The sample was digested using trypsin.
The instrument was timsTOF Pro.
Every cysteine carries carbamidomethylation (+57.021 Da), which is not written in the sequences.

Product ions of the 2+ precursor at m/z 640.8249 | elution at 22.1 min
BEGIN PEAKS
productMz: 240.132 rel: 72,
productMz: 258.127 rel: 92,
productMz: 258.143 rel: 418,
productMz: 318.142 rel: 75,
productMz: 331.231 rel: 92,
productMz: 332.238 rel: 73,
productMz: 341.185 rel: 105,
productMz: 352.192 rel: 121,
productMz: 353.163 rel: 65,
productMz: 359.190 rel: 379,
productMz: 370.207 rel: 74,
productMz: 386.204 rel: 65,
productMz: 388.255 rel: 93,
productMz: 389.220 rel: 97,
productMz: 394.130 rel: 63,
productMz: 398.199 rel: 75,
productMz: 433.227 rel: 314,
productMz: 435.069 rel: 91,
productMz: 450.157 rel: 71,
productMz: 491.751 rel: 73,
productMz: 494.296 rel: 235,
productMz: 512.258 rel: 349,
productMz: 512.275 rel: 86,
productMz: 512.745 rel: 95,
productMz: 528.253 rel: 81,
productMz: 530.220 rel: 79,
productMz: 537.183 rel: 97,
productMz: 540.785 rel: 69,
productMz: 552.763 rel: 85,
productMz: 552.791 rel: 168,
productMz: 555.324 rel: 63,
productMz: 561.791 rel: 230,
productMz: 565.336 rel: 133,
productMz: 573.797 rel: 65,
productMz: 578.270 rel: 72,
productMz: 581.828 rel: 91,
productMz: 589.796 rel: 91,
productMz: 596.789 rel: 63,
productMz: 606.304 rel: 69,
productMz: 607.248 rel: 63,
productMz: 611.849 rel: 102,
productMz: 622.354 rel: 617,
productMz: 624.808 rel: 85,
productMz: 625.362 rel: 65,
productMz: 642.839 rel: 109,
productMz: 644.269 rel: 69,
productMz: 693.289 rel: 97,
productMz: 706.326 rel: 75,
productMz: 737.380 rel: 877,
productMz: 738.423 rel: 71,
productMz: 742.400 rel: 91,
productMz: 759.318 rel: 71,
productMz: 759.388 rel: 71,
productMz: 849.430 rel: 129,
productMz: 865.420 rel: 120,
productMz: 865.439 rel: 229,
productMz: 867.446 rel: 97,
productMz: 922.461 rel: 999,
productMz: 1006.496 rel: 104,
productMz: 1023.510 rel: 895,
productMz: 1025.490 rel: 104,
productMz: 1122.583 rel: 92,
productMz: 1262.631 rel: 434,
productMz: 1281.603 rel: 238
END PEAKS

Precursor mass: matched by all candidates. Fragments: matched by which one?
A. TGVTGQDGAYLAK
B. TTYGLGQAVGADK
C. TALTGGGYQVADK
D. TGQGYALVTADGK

Choice A (TGVTGQDGAYLAK). Matches among the b and y ions: 14 for A, 0 for B, 0 for C and 2 for D.

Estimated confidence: 0.99
Peak assignments: 240.132: b3-H2O; 258.143: b3; 331.231: y3; 341.185: b4-H2O; 359.190: b4; 386.204: internal-VTGQ; 398.199: b5-H2O; 433.227: y8++; 494.296: y4; 512.258: y10++; 552.791: y11-H2O++; 561.791: y11++; 565.336: y5; 622.354: y6; 737.380: y7; 865.439: y8; 922.461: y9; 1023.510: y10; 1122.583: y11